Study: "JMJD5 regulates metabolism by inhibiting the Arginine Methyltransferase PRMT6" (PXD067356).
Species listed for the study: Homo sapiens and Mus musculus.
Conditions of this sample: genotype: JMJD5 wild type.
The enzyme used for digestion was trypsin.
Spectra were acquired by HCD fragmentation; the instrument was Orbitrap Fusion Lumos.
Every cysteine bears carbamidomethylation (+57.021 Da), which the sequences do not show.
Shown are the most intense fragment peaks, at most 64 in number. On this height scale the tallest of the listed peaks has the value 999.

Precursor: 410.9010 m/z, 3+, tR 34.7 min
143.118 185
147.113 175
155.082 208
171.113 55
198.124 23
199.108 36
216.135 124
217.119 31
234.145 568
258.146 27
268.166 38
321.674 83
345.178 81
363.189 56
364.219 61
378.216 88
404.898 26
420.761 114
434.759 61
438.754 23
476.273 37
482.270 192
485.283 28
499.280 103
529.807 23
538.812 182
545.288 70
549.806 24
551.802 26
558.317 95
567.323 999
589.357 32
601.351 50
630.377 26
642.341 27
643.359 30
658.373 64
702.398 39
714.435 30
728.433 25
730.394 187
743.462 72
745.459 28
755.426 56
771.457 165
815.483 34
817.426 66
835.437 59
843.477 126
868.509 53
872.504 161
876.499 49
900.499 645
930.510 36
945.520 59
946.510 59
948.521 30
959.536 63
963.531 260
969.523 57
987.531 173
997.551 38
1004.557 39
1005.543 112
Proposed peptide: PGLSMRLLESK
Estimated probability: 99%
Next best: nothing close
Modifications: none
Precursor mass error: +0.8 ppm
Matched intensity: 61%
Cleavages seen: 10 of 10
Precursor neutral mass: 1229.681 Da
Residues whose order the peaks leave open: none
Annotated peaks: internal GL-CO at 143.118, y1 at 147.113, b2 at 155.082, internal GL at 171.113, y2-H2O at 216.135, y2-NH3 at 217.119, y2 at 234.145, internal GLS at 258.146, b3 at 268.166, b6++ at 321.674, y3-H2O at 345.178, y3 at 363.189, b7++ at 378.216, precursor-H2O+++ at 404.898, b8++ at 434.759, y7++ at 438.754, y4 at 476.273, y8++ at 482.270, b9++ at 499.280, y9-H2O++ at 529.807, y9++ at 538.812, y10-H2O++ at 558.317, y10++ at 567.323, y5 at 589.357, b6 at 642.341, y6-NH3 at 728.433, y6 at 745.459, b7 at 755.426, b8 at 868.509, y7 at 876.499, y8-H2O at 945.520, y8-NH3 at 946.510, y8 at 963.531, b9 at 997.551